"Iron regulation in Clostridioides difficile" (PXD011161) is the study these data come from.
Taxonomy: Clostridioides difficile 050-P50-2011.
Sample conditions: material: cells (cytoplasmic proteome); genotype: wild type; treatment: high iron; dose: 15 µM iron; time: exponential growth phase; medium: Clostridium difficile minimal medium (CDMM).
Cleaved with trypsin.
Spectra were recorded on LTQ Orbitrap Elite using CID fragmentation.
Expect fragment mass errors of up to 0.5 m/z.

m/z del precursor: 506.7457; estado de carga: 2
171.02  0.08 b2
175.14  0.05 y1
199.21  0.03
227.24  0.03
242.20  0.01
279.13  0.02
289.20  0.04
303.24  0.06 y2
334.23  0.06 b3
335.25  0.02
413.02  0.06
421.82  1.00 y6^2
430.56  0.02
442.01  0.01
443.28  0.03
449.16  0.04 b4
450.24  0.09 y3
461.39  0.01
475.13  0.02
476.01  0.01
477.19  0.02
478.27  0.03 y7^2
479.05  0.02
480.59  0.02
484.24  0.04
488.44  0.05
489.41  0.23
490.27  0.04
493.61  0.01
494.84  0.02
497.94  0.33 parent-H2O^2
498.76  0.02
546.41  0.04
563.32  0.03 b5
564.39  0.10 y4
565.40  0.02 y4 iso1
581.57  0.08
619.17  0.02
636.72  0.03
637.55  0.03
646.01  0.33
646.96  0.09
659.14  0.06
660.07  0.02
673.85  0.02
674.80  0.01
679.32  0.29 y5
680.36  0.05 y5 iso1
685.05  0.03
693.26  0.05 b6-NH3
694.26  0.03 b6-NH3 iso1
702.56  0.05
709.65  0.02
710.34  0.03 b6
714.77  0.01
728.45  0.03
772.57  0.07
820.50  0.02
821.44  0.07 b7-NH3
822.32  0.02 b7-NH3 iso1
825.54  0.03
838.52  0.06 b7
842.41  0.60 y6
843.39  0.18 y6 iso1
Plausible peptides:
1) GIYDNFQR, probability 99%
Mods: none; Calculated mass: 1011.4774 Da; Bond coverage: 7 of 7; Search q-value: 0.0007; Neutral mass: 1011.477 Da; Order not shown by the fragments: none